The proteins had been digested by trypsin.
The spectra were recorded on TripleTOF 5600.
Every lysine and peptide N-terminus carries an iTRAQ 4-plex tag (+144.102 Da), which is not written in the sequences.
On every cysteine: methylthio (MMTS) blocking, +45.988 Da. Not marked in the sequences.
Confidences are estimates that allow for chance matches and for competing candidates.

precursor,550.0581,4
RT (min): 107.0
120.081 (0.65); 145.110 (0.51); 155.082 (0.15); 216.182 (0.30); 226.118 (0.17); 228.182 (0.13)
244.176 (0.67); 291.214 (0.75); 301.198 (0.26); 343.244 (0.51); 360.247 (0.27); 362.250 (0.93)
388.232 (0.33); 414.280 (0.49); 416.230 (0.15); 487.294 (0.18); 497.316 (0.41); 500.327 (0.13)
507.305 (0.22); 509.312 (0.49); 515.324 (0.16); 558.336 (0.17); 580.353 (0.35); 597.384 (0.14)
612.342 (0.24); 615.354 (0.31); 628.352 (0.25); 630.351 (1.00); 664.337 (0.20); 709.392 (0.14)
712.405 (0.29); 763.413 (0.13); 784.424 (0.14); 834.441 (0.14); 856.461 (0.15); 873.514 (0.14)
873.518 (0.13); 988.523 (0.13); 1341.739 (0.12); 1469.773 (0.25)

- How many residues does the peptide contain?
  The peptide has 17 residues.

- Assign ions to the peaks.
  291.21 (y1 +K), 362.25 (y2 +A), 509.31 (y3 +F), 580.35 (y4 +A), 709.39 (y5 +E), 856.46 (y6 +F), 244.18 (b1 +V), 343.24 (b2 +V), 414.28 (b3 +A), 515.32 (b4 +T), 630.35 (b5 +D), 784.42 (b7 +PG), 1341.74 (b11), 497.32 (b4-18), 612.34 (b5-18), 216.18 (a1), 226.12 (PGA internal), 487.29 (VKD internal), 500.33 (GAVK internal), 558.34 (AVKD internal), 664.34 (KDFE internal), 712.41 (PGAVKD internal), 120.08 (imm F)

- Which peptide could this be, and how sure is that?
  VVATDPGAVKDFEAFAK [very high]

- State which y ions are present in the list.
  y1, y2, y3, y4, y5 and y6.

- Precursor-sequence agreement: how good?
  The theoretical m/z is 550.0612, which gives an error of -5.6 ppm.